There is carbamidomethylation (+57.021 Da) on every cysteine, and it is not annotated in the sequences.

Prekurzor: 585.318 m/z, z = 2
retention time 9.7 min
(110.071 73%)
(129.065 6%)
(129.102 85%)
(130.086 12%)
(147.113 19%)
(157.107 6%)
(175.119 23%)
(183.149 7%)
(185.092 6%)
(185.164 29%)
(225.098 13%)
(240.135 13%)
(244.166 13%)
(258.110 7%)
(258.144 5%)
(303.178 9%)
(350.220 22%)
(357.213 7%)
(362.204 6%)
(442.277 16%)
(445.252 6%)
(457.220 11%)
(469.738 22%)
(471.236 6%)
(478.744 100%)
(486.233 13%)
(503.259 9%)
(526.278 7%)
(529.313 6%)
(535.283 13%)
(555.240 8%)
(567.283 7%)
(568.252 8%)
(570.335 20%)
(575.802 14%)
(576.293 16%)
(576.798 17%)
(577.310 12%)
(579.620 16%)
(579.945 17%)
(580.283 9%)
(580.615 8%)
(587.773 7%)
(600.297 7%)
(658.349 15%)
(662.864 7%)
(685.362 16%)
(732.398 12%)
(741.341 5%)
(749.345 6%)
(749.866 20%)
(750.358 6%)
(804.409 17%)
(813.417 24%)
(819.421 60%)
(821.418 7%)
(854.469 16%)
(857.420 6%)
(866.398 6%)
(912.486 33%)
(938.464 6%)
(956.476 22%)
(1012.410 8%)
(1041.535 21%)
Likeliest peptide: KEVQDQPGLR
Posterior probability: 99%
Other candidates: none close
PTMs: none
Neutral mass: 1168.621 Da
Termini: one end was not made by the enzyme
Marked peaks: 157.107 is y1-H2O | 175.119 is y1 | 240.135 is b2-H2O | 258.144 is b2 | 357.213 is b3 | 442.277 is y4 | 570.335 is y5 | 576.798 is prec-NH3(2+) | 600.297 is b5 | 685.362 is y6 | 813.417 is y7 | 912.486 is y8 | 1041.535 is y9

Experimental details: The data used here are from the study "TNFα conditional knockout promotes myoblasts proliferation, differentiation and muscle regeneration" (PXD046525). This one is from Mus musculus. Sample conditions: material: primary myoblasts; genotype: floxed control (Tnf flox); time: 2 days differentiation; extract: cytoplasmic protein fraction. Proteolytic enzyme: trypsin. Acquisition details: instrument Orbitrap Exploris 480, fragmentation HCD.